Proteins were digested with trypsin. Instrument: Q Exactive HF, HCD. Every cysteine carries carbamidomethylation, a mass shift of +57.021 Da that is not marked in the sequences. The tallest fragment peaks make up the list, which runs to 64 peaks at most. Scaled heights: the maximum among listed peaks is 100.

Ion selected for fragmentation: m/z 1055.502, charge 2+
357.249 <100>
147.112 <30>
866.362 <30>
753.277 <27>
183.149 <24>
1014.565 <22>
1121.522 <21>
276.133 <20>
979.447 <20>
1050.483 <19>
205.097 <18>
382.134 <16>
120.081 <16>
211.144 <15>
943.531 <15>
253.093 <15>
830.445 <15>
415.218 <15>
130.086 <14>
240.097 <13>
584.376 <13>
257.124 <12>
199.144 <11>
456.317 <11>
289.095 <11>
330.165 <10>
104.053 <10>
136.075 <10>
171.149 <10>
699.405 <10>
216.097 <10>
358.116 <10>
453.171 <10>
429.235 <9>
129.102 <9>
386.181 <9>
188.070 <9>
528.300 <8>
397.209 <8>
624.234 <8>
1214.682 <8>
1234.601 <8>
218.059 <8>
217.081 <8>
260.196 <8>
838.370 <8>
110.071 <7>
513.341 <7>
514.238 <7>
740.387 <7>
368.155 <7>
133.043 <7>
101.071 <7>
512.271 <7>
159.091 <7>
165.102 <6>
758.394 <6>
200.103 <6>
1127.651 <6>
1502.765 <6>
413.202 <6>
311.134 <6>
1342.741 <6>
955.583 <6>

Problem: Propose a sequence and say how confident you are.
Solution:
1. DHEAGNEILAALNTEQQAW | 0.99

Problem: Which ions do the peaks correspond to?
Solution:
imm. Q 101.071
imm. H 110.071
imm. W 159.091
y1 205.097
b2 253.093
y2 276.133
b3 382.134
y3-18 386.181
b4 453.171
y4-18 514.238
b6 624.234
b7 753.277
a8 838.370
b8 866.362
b9 979.447
b10 1050.483
b11 1121.522
b12 1234.601

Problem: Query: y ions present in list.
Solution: y1 and y2.

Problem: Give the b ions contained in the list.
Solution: b2, b3, b4, b6, b7, b8, b9, b10, b11 and b12.

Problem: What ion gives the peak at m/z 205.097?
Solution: Peak at m/z 205.097, assigned y1: the last residue (W), charge 1+.

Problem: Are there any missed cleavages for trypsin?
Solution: No missed cleavages.